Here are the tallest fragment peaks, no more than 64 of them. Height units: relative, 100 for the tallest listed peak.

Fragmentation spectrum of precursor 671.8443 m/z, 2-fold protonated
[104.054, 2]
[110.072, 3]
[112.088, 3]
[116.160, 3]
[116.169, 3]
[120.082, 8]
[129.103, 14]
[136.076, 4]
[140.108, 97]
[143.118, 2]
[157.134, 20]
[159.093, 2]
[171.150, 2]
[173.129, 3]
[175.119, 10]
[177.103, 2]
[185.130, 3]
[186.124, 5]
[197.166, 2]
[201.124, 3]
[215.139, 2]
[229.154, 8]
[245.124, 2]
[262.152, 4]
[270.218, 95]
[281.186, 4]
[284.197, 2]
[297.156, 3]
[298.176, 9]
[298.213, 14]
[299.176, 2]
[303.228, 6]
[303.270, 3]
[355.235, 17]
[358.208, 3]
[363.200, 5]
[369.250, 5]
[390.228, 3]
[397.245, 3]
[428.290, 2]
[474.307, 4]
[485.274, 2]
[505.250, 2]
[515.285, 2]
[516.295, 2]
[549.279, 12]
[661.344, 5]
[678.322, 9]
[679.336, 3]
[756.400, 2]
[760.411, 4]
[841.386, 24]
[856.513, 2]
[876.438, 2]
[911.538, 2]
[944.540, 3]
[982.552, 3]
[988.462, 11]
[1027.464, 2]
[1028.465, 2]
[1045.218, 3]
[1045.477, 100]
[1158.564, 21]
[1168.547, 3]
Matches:
#1 K(prop)LGFYEWTSR: 0.85
Calculated mass: 1341.6717 Da; Error: +1.7 ppm; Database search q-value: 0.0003; Source protein: Alpha-galactosidase A (GLA, P06280); Residues: 393-402; Taxon: Homo sapiens; Stretches of unproven order: none
Fragment ions: y1+ +R = 175.119; y2+ +S = 262.152; y3+ +T = 363.200; y4+ +W = 549.279; y5+ +E = 678.322; y6+ +Y = 841.386; y7+ +F = 988.462; y8+ +G = 1045.477; y9+ +L = 1158.564; b2+ +K(prop)L = 298.213; b3+ +G = 355.235; y2-NH3+ = 245.124; y8-H2O+ = 1027.464; b2-NH3+ = 281.186; b4-NH3+ = 485.274; a1+ = 157.134; a2+ = 270.218; Imm-R-NH3 = 112.088; Imm-F = 120.082; Imm-Y = 136.076; Imm-W = 159.093; y8-H2O+ 13C = 1028.465

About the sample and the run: This sample is of Homo sapiens origin. The sample: strain: U2OS; material: cells (histone gel bands from total extract). The peptides come from proteins digested with trypsin. The fragmentation method was HCD, and the measurements were made on Q Exactive HF.